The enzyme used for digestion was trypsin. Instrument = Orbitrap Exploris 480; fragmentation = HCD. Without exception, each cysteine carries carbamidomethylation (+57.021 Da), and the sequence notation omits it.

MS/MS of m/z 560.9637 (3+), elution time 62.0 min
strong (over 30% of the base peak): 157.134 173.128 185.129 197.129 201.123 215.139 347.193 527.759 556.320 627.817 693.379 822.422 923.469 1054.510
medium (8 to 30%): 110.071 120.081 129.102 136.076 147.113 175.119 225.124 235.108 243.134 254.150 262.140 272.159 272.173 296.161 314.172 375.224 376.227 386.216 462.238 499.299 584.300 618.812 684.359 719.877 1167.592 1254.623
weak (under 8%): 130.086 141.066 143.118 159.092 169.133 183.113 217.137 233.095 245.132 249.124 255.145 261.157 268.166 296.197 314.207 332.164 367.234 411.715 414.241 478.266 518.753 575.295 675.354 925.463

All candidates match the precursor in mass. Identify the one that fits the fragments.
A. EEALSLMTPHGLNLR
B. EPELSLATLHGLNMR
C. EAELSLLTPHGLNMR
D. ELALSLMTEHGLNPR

ELALSLMTEHGLNPR, candidate D. Matched ions (b and y): 1 for A, 1 for B, 2 for C and 21 for D.

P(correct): 99%
Annotation:
a2: 215.139
y8: 923.469
y6: 693.379
y11^2: 627.817
y5: 556.320
y9: 1054.510
y9^2: 527.759
internal-LS-CO: 173.128
internal-LA-CO: 157.134
y7: 822.422
internal-LS: 201.123
internal-LA: 185.129
y6^2: 347.193
b2: 243.134
y8^2: 462.238
y10^2: 584.300
imm. H: 110.071
y12^2: 684.359
y2: 272.173
y13^2: 719.877
b3-H2O: 296.161
b2-H2O: 225.124
y11: 1254.623
y3: 386.216
y11-H2O^2: 618.812
internal-ALS-H2O: 254.150
b3: 314.172
y1: 175.119
y10: 1167.592
internal-ALS: 272.159
y4: 499.299
internal-LSL-H2O: 296.197
y2-NH3: 255.145
y9-H2O^2: 518.753
internal-LM-CO: 217.137
y10-H2O^2: 575.295
internal-SLM: 332.164
internal-LM: 245.132
y12-H2O^2: 675.354
y7^2: 411.715
internal-MT: 233.095
internal-LSL: 314.207
internal-LS-H2O: 183.113